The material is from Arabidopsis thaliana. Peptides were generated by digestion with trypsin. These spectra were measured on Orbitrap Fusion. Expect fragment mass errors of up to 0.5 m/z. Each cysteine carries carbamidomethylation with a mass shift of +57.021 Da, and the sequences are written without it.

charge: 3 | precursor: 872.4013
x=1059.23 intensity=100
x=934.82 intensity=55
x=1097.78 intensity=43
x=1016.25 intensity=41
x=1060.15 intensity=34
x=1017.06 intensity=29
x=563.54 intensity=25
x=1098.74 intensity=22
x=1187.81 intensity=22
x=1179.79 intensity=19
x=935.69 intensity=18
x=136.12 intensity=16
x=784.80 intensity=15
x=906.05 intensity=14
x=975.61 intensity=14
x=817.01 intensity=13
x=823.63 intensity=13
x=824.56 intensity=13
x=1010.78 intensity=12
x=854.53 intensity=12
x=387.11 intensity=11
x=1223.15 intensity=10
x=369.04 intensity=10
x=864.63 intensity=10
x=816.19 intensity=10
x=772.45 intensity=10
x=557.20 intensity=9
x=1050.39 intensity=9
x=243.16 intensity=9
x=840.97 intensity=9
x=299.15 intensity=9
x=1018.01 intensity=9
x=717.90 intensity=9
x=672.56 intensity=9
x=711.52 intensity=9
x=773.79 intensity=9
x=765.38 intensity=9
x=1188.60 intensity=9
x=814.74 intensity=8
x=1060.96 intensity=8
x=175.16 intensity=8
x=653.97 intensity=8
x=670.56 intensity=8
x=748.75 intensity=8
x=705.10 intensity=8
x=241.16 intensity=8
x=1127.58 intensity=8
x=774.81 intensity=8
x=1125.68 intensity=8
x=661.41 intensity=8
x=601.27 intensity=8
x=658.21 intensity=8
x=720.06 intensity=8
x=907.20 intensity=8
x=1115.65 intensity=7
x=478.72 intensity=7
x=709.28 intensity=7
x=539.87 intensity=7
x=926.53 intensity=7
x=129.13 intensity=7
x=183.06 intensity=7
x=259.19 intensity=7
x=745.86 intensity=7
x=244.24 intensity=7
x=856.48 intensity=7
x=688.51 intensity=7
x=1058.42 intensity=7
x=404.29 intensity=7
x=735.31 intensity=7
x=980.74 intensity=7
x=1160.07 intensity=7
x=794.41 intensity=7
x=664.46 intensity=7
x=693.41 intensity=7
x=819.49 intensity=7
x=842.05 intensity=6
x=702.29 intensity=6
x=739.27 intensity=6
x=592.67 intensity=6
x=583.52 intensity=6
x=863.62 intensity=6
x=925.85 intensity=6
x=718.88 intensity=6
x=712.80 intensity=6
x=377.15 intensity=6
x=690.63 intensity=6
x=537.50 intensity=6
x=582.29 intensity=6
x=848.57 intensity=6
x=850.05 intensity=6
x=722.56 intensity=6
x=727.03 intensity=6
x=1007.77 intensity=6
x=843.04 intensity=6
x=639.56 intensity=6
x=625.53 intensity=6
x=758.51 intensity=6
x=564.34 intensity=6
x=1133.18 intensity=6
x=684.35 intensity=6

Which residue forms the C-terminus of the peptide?
The residue is arginine (R).

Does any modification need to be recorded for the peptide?
Nope.

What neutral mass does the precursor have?
It is 2614.182 Da, since (m/z − 1.00728) × 3 gives that value.

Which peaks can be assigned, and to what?
136.12 → Y immonium
175.16 → y1
241.16 → b3-H2O
243.16 → y4++
259.19 → b3
557.20 → a5
563.54 → y10++
670.56 → y12++
745.86 → b13++
765.38 → b14-H2O++
784.80 → y14++
906.05 → y16++
934.82 → y17++
1016.25 → y18++
1097.78 → y19++
1125.68 → y10

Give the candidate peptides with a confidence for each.
GNSYYYGNENNVDGLNELNRGPR [very strong]